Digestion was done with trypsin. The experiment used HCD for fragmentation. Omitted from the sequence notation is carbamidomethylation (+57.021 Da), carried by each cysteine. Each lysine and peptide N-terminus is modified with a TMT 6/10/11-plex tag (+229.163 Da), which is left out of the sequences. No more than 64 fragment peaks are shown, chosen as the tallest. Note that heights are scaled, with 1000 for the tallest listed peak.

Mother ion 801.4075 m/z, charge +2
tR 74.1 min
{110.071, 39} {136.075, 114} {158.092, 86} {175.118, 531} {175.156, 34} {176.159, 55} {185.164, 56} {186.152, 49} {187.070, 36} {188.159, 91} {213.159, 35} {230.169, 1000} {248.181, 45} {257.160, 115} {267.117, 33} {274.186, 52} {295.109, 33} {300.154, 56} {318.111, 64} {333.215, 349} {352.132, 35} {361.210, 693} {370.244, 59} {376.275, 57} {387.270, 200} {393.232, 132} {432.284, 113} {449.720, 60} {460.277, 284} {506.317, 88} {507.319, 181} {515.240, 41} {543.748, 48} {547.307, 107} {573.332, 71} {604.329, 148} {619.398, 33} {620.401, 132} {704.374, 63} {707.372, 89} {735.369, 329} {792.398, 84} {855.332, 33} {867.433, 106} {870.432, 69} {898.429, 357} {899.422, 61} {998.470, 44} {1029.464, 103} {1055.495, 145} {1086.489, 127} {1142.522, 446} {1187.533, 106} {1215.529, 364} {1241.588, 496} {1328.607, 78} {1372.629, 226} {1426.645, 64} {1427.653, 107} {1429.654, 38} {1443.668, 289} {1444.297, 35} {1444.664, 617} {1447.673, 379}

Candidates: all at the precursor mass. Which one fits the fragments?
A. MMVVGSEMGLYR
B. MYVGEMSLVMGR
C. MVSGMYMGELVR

Answer: C (MVSGMYMGELVR). In terms of matched b and y ions, the counts are 3 for A, 3 for B and 20 for C.

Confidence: 0.99
What each peak is: y1 (175.118), y2 (274.186), y3 (387.270), y5 (573.332), y6 (704.374), y7 (867.433), y8 (998.470), y9 (1055.495), y10 (1142.522), y11 (1241.588), b1 (361.210), b2 (460.277), b3 (547.307), b4 (604.329), b5 (735.369), b6 (898.429), b7 (1029.464), b8 (1086.489), b9 (1215.529), b10 (1328.607), y1-17 (158.092), y2-17 (257.160), y3-17 (370.244), a1 (333.215), a2 (432.284), a5 (707.372), a6 (870.432), a9 (1187.533), prec-18^2+ (792.398), internal LV-28 (185.164), internal GE (187.070), internal LV (213.159), internal MY-28 (267.117), internal MY (295.109), internal GEL (300.154), internal MGE (318.111), internal GMY (352.132), immonium Y (136.075), intact tag (230.169)